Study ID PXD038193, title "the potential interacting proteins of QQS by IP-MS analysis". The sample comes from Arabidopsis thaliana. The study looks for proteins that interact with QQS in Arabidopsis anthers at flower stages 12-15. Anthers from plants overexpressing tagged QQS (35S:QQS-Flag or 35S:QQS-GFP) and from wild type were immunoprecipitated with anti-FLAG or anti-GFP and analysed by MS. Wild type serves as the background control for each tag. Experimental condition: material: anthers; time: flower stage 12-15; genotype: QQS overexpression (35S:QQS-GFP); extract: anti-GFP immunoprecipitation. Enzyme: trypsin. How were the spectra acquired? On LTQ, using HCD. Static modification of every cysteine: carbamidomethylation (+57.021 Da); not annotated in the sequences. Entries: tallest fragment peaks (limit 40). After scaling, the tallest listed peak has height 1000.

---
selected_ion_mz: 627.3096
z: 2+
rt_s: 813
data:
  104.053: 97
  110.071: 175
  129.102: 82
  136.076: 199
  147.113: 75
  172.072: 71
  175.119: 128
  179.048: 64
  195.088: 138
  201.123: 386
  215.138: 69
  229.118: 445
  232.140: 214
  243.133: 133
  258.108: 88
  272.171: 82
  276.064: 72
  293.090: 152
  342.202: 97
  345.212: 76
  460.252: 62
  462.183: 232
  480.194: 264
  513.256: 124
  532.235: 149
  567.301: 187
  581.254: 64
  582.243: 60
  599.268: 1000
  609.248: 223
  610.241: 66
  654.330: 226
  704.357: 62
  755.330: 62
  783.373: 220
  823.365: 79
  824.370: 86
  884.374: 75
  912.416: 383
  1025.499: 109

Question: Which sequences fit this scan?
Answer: DLIEESPHSAR, near certain

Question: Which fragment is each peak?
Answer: immonium H at 110.071; y1 at 175.119; a2 at 201.123; b2 at 229.118; b3 at 342.202; y9++ at 513.256; y5 at 567.301; y6 at 654.330; y7 at 783.373; y8 at 912.416; y9 at 1025.499